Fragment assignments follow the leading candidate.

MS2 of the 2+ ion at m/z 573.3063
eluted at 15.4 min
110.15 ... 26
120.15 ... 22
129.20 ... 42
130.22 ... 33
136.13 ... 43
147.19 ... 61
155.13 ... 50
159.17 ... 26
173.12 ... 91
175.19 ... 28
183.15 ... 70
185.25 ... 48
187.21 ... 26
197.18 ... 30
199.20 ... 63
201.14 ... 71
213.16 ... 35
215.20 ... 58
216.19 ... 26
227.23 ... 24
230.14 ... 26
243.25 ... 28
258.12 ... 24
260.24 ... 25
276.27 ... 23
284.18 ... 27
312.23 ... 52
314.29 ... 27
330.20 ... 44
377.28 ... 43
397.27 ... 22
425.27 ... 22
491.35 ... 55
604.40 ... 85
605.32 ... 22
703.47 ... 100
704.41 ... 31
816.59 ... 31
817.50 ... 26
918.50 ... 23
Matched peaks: y1+ +K at 147.19; y2+ +E at 276.27; y3+ +T at 377.28; y4+ +N at 491.35; y5+ +L at 604.40; y6+ +V at 703.47; y7+ +I at 816.59; b2+ +EA at 201.14; b3+ +E at 330.20; y1-H2O+ at 129.20; y2-H2O+ at 258.12; b2-H2O+ at 183.15; b3-H2O+ at 312.23; b4-H2O+ at 425.27; a2+ at 173.12; y5+ M+1 at 605.32; y6+ M+1 at 704.41
Rank 1: EAEIVLNTEK - near certain
Mods: none | Elemental formula: C49H84N12O19 | Calculated mass: 1144.5976 Da | Precursor mass error: +0.4 ppm | Matched intensity: 54% | Backbone bonds with an ion: 8 of 9 | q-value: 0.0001 | Protein: Reticulon-like protein (102656074, A0A7M7LMQ9) | Position in protein: 141-150 | Organism: Apis mellifera | Neutral mass: 1144.598 Da | Residues whose order the peaks leave open: E1-A2

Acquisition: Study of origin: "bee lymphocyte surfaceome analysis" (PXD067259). The sample was sourced from Apis mellifera. The study maps the cell surface proteome (surfaceome) of honey bee hemocytes to catalogue proteins that mediate immune cell interactions. Hemocytes were shaved with trypsin to release surface peptides, which were analysed by shotgun proteomics alongside transcriptomics. Hemolymph hemocytes pelleted, washed with EDTA-DPBS or EDTA-ABC, cell-surface shaving with trypsin 1 h at 37°C, supernatant further digested 16 h, Omix tip cleanup; nano LC (uPAC column) on Orbitrap Exploris 240, 60 min DDA shotgun. Conditions of this sample: material: hemocytes; extract: cell-surface tryptic shaving peptides. The protease used was trypsin. Fragment spectra were generated by HCD and measured on Orbitrap Exploris 240. The fragment scans are low resolution (about ±0.5 m/z).